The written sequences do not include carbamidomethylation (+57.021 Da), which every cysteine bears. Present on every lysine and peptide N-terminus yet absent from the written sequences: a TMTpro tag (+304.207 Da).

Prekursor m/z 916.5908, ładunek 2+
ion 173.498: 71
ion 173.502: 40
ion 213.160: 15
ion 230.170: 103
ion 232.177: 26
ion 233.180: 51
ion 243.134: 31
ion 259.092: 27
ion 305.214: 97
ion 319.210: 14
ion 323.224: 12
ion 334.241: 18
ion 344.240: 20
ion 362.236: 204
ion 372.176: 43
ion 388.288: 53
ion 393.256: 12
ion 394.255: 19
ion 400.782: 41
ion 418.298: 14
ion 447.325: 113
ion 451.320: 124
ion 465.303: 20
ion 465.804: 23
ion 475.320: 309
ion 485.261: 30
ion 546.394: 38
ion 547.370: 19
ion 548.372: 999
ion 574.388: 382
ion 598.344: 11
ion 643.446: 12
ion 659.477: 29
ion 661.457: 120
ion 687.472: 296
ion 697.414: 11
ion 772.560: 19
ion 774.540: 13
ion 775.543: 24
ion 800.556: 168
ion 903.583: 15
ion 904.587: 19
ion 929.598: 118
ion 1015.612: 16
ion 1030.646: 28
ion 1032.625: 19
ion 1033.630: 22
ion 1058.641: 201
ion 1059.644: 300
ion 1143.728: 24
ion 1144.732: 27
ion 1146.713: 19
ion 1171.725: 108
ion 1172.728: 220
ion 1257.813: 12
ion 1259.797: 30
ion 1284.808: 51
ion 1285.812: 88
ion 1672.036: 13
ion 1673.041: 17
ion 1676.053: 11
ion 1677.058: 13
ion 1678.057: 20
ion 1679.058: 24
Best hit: GIVLLEELLPK
How sure: very high
Precursor error: -0.5 ppm
Cleavages seen: 10 of 10
Protein match: Mitochondrial fission 1 protein (Fis1, P84817)
Protein's organism: Rattus norvegicus
Precursor neutral mass: 1831.167 Da
Labelled peaks:
213.160  internal IV
243.134  internal LE
259.092  internal EE
305.214  whole tag
334.241  a1
362.236  b1
372.176  internal LEE
447.325  a2
451.320  y1
475.320  b2
485.261  internal LLEE
546.394  a3
548.372  y2
574.388  b3
643.446  y3-H2O
659.477  a4
661.457  y3
687.472  b4
772.560  a5
774.540  y4
800.556  b5
903.583  y5
929.598  b6
1030.646  a7
1032.625  y6
1033.630  y6 iso1
1058.641  b7
1143.728  a8
1144.732  a8 iso1
1171.725  b8
1284.808  b9

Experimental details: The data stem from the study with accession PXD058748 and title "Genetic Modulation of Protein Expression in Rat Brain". Taxon: Rattus norvegicus. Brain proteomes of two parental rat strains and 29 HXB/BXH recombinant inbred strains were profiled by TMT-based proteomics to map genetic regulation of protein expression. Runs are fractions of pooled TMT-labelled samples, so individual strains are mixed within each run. Conditions of this sample: material: whole brain. Proteins were subjected to digestion with trypsin. Spectra from Orbitrap Fusion, fragmentation method HCD.